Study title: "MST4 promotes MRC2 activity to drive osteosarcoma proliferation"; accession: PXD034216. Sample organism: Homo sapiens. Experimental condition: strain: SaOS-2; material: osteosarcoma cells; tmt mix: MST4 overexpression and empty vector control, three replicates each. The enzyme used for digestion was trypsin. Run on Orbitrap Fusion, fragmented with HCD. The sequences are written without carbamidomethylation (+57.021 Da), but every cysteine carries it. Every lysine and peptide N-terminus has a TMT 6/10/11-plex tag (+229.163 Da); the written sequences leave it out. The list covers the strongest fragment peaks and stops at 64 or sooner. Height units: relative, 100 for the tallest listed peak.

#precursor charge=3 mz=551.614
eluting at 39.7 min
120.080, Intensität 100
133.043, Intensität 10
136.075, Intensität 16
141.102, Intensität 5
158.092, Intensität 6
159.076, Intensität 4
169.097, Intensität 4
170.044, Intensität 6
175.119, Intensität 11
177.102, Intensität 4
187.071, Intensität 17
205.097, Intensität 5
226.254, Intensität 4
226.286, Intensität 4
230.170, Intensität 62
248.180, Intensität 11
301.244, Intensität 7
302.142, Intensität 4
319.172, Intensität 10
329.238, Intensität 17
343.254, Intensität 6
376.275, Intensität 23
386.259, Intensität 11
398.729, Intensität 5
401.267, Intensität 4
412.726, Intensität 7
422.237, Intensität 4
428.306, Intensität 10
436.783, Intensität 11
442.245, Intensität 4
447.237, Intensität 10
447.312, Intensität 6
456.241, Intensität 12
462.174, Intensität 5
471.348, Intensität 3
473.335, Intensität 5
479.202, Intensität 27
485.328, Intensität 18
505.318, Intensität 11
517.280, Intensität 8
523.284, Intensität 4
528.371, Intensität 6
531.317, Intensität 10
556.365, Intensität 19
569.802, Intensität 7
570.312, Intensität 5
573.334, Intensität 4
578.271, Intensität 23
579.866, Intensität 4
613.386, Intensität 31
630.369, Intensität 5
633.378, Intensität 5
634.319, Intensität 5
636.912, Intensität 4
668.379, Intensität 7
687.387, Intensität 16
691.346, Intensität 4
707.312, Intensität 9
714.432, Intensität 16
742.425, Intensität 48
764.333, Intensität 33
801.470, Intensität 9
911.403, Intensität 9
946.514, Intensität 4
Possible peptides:
#1 VVGAGEFGEVCSGR, firm
Mods: only the fixed ones; Calculated mass: 1651.8191 Da; Explained intensity: 66%; Backbone bonds with an ion: 12 of 13; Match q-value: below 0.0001; From protein: Ephrin type-A receptor 3 (EPHA3, P29320); Location: 626-639; Order not shown by the fragments: S12-G13
Peak annotations:
120.080, Intensität 100 "imm(F)"
133.043, Intensität 10 "imm(C(cam))"
136.075, Intensität 16 "?"
141.102, Intensität 5 "?"
158.092, Intensität 6 "y1-NH3"
159.076, Intensität 4 "int GE-CO"
169.097, Intensität 4 "?"
170.044, Intensität 6 "?"
175.119, Intensität 11 "y1"
177.102, Intensität 4 "int FG-CO"
187.071, Intensität 17 "int GE"
205.097, Intensität 5 "int FG"
226.254, Intensität 4 "?"
226.286, Intensität 4 "?"
230.170, Intensität 62 "intact tag"
248.180, Intensität 11 "?"
301.244, Intensität 7 "a1"
302.142, Intensität 4 "y3-NH3"
319.172, Intensität 10 "y3"
329.238, Intensität 17 "b1"
343.254, Intensität 6 "?"
376.275, Intensität 23 "?"
386.259, Intensität 11 "?"
398.729, Intensität 5 "?"
401.267, Intensität 4 "?"
412.726, Intensität 7 "?"
422.237, Intensität 4 "?"
428.306, Intensität 10 "b2"
436.783, Intensität 11 "?"
442.245, Intensität 4 "?"
447.237, Intensität 10 "?"
447.312, Intensität 6 "?"
456.241, Intensität 12 "?"
462.174, Intensität 5 "y4-NH3"
471.348, Intensität 3 "?"
473.335, Intensität 5 "?"
479.202, Intensität 27 "y4"
485.328, Intensität 18 "b3"
505.318, Intensität 11 "?"
517.280, Intensität 8 "?"
523.284, Intensität 4 "?"
528.371, Intensität 6 "a4"
531.317, Intensität 10 "?"
556.365, Intensität 19 "b4"
569.802, Intensität 7 "?"
570.312, Intensität 5 "?"
573.334, Intensität 4 "?"
578.271, Intensität 23 "y5"
579.866, Intensität 4 "?"
613.386, Intensität 31 "b5"
630.369, Intensität 5 "?"
633.378, Intensität 5 "?"
634.319, Intensität 5 "?"
636.912, Intensität 4 "?"
668.379, Intensität 7 "?"
687.387, Intensität 16 "?"
691.346, Intensität 4 "?"
707.312, Intensität 9 "y6"
714.432, Intensität 16 "a6"
742.425, Intensität 48 "b6"
764.333, Intensität 33 "y7"
801.470, Intensität 9 "?"
911.403, Intensität 9 "y8"
946.514, Intensität 4 "b8"